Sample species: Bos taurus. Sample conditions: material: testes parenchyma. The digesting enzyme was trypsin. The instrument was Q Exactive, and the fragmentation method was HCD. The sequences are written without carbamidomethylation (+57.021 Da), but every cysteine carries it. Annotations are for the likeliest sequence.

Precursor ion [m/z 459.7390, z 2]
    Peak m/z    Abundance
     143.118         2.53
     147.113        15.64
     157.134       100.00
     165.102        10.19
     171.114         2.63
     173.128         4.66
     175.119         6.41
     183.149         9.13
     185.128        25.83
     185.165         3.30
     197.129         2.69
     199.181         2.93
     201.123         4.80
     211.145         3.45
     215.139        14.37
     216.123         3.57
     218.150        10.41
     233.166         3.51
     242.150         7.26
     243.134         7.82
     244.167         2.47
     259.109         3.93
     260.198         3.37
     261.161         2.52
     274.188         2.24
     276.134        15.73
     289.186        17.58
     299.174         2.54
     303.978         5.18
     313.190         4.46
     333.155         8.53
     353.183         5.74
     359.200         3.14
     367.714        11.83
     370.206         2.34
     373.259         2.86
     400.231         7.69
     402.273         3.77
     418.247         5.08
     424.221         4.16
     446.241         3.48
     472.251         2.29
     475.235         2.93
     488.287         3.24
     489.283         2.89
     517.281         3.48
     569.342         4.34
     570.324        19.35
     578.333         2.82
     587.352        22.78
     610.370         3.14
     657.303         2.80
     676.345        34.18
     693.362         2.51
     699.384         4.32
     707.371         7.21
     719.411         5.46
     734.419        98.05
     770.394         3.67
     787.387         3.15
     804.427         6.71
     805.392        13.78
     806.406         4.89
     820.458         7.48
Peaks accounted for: 147.11 -> y1, 424.22 -> y8²⁺, 185.13 -> b2, 242.15 -> b3, 299.17 -> b4, 157.13 -> a2
Potential peptides: {"ALGGMLDNK": 0.65, "LESWEVR": 0.10}
More than one sequence is compatible with the scan.
Observed mass: 917.463 Da